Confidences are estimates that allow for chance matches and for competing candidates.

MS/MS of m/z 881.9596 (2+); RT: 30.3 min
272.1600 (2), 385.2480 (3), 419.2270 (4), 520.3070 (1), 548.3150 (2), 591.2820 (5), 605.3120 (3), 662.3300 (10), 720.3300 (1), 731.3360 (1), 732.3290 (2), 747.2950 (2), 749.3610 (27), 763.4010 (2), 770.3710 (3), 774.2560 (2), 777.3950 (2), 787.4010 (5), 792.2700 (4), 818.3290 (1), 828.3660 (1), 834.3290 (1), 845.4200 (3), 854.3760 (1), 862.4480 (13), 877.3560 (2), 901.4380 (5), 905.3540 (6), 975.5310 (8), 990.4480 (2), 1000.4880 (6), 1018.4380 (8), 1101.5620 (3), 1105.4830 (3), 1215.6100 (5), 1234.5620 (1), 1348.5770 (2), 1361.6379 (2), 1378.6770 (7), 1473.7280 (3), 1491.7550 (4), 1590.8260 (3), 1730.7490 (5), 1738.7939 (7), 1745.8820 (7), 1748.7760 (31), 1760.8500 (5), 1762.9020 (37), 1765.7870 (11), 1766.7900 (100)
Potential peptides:
1. TAVIYNTVNPVWEEK	0.90
Formula: C81H123N19O25
Precursor mass error: +6.2 ppm
Share of listed intensity explained: 24%
Bonds covered: 9 of 14
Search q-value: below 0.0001
Precursor neutral mass: 1761.905 Da
Order not fixed by the main ion series: T1-A2, P10-V11, W12-K15
Peak annotations: y4 (591.2820), y6 (787.4010), y7 (901.4380), y9 (1101.5620), y10 (1215.6100), y11 (1378.6770), y12 (1491.7550), y13 (1590.8260), b3 (272.1600), b4 (385.2480), b5 (548.3150), b7 (763.4010), y6-NH3 (770.3710), y11-NH3 (1361.6379), y12-H2O (1473.7280), prec (1762.9020)

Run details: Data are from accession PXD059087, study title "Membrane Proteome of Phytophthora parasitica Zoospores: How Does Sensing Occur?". Organism of origin: Phytophthora nicotianae. Protease used: trypsin. The instrument used was timsTOF Pro.